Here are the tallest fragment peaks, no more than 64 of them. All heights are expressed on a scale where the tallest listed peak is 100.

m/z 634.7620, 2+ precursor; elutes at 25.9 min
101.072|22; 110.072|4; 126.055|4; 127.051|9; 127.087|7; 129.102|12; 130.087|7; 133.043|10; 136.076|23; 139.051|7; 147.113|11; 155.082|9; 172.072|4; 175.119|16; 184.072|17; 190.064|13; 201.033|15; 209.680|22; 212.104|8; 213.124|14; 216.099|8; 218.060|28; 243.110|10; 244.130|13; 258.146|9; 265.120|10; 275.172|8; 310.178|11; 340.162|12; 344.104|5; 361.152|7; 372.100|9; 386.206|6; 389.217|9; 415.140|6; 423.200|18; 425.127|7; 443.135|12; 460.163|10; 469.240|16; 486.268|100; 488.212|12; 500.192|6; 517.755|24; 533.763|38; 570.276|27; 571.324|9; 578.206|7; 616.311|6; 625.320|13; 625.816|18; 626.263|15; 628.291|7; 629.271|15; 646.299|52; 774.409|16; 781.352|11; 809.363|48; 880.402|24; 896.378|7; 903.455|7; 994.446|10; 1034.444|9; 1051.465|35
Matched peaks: 147.113 y1 +K, 275.172 y2 +Q, 389.217 y3 +N, 486.268 y4 +P, 646.299 y5 +C[+57.0215], 809.363 y6 +Y, 880.402 y7 +A, 994.446 y8 +N, 1051.465 y9 +G, 218.060 b2 +GC[+57.0215], 460.163 b5 +GNA, 129.102 y1-18, 130.087 y1-17, 258.146 y2-17, 469.240 y4-17, 629.271 y5-17, 1034.444 y9-17, 372.100 b4-17, 443.135 b5-17, 190.064 a2, 172.072 internal-GN, 212.104 internal-PN, 243.110 internal-NQ, 340.162 internal-PNQ, 500.192 internal-C[+57.0215]PNQ, 101.072 imm(Q), 133.043 imm(C(cam)), 136.076 imm(Y)
Match: GC[+57.0215]GNAYC[+57.0215]PNQK, 99%
Modified residues: carbamidomethylation on C2 and carbamidomethylation on C7
Elemental formula: C50H77N17O18S2
Monoisotopic mass: 1267.5074 Da
Error: +1.6 ppm
Intensity explained: 55%
Source protein: Cysteine-rich secretory protein 3 (CRISP3, P54108)
Organism: Homo sapiens
Observed mass: 1267.509 Da

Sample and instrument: The biological source of the sample is Homo sapiens. Experimental condition: material: stimulated saliva; extract: LysC and trypsin digest; method: nano-LC C18 reversed phase, Q Exactive HF, top12 DDA HCD. The spectra were recorded with HCD fragmentation.